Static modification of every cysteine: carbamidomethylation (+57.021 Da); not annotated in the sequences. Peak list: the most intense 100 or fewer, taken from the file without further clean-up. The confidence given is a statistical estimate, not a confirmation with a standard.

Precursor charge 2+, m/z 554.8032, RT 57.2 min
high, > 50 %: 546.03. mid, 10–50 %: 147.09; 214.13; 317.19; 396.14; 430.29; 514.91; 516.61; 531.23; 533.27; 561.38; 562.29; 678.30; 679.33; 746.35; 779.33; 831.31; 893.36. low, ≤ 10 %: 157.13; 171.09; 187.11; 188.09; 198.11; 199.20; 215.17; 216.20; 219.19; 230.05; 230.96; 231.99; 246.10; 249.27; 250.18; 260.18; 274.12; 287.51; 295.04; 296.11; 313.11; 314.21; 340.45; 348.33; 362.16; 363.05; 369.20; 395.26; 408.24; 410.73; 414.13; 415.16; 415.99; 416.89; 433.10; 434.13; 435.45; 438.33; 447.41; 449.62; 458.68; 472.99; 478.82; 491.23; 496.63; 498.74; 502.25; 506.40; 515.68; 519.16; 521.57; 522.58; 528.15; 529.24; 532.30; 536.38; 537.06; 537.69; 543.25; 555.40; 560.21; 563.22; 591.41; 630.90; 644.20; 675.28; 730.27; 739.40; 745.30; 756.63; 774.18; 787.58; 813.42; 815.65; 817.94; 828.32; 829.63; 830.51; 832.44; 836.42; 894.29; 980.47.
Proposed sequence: QSNTFTIGLK, 0.99
Molecular formula: C49H81N13O16 | Monoisotopic mass: 1107.5924 Da | Backbone bonds with an ion: 9 of 9 | Protein match: Bifunctional purine biosynthesis protein PurH (purH, D6GSD7) | Protein's organism: Filifactor alocis | Residues whose order the peaks leave open: none
Assignments: 147.09: y1 +K | 260.18: y2 +L | 317.19: y3 +G | 430.29: y4 +I | 531.23: y5 +T | 678.30: y6 +F | 779.33: y7 +T | 893.36: y8 +N | 980.47: y9 +S | 438.33: y8-H2O++ | 198.11: b2-H2O | 313.11: b3-NH3 | 414.13: b4-NH3 | 560.21: b5-H2O | 831.31: b8-H2O | 546.03: precursor-H2O++ | 532.30: y5 isotope | 832.44: b8-H2O isotope | 894.29: y8 isotope

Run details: Sample origin: Filifactor alocis. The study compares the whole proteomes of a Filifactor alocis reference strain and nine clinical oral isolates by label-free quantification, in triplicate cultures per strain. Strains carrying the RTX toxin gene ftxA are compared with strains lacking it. Sample conditions: material: cells; medium: fastidious anaerobe agar; time: 3 days; extract: tryptic digest (PreOmics iST). Protein digestion was performed with trypsin. The mass spectrometer used was Orbitrap Fusion, with HCD as the fragmentation method. Fragment m/z values are accurate only to about 0.5.